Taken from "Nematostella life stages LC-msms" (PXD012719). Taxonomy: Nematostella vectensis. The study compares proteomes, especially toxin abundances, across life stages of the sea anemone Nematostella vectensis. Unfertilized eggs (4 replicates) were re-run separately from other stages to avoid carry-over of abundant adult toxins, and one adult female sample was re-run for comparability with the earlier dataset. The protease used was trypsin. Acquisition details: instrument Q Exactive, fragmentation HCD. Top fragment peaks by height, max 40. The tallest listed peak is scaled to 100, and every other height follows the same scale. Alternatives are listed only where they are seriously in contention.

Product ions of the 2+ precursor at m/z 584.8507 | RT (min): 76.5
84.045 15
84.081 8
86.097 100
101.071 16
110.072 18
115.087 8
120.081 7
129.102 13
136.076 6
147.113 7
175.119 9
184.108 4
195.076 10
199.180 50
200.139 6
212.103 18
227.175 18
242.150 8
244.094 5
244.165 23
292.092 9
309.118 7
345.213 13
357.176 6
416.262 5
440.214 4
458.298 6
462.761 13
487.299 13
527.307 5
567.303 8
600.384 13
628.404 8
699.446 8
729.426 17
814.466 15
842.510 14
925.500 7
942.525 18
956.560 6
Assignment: ILQDAGILTPK, 0.99
Modifications: none | Calculated mass: 1167.6863 Da | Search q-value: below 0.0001 | Order not fixed by the main ion series: G6-I7
Peak assignments:
84.045 15 imm(Q-NH3)
84.081 8 imm(K-NH3)
86.097 100 imm(L/I)
101.071 16 imm(Q)
110.072 18 ?
115.087 8 ?
120.081 7 ?
129.102 13 y1-H2O
136.076 6 ?
147.113 7 y1
175.119 9 ?
184.108 4 ?
195.076 10 ?
199.180 50 a2
200.139 6 ?
212.103 18 ?
227.175 18 b2
242.150 8 int(LQ)
244.094 5 int(QD)
244.165 23 y2
292.092 9 ?
309.118 7 ?
345.213 13 y3
357.176 6 int(LQD)
416.262 5 ?
440.214 4 ?
458.298 6 y4
462.761 13 y9-H2O++
487.299 13 ?
527.307 5 ?
567.303 8 ?
600.384 13 ?
628.404 8 y6
699.446 8 y7
729.426 17 ?
814.466 15 y8
842.510 14 ?
925.500 7 y9-NH3
942.525 18 y9
956.560 6 ?